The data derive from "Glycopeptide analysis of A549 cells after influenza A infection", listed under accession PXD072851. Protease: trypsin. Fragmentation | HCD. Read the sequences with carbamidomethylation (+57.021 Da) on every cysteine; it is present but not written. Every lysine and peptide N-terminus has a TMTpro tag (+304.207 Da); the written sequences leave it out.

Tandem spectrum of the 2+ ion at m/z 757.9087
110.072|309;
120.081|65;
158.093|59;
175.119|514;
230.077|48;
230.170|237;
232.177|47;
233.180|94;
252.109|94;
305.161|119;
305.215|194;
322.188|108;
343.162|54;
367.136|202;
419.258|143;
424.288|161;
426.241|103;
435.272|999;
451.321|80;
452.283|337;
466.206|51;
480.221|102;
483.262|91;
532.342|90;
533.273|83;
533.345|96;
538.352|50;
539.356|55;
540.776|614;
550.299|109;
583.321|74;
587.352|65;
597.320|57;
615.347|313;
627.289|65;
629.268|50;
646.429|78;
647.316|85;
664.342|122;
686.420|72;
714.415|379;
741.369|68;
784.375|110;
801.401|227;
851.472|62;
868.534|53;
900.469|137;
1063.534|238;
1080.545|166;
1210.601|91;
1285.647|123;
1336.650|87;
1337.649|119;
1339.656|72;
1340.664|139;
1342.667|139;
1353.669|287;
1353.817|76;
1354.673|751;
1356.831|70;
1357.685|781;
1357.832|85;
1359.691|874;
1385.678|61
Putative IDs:
* FYVHNDIFR (99%)
Elemental formula: C66[13C]7H104N16[15N]2O17; Calculated monoisotopic mass: 1513.8002 Da; Precursor mass error: +1.7 ppm; Explained intensity: 56%; Backbone bonds with an ion: 8 of 8; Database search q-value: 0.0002; Source protein: Ras GTPase-activating protein-binding protein 1 (G3BP1, Q13283); Protein's organism: Homo sapiens; Order not shown by the fragments: none
Peak assignments:
- y1, 175.119
- y2, 322.188
- y3, 435.272
- y4, 550.299
- y5, 664.342
- y6, 801.401
- y7, 900.469
- y8, 1063.534
- b1, 452.283
- b2, 615.347
- b3, 714.415
- b4, 851.472
- b4++, 426.241
- b5++, 483.262
- b6, 1080.545
- b6++, 540.776
- b7++, 597.320
- y1-NH3, 158.093
- y2-NH3, 305.161
- y4-NH3, 533.273
- y5-NH3, 647.316
- y6-NH3, 784.375
- a1, 424.288
- a2, 587.352
- a3, 686.420
- internal ND, 230.077
- internal HN, 252.109
- internal NDI, 343.162
- internal HND, 367.136
- internal VHND, 466.206
- internal HNDI, 480.221
- H immonium, 110.072
- F immonium, 120.081
- cleaved tag, 305.215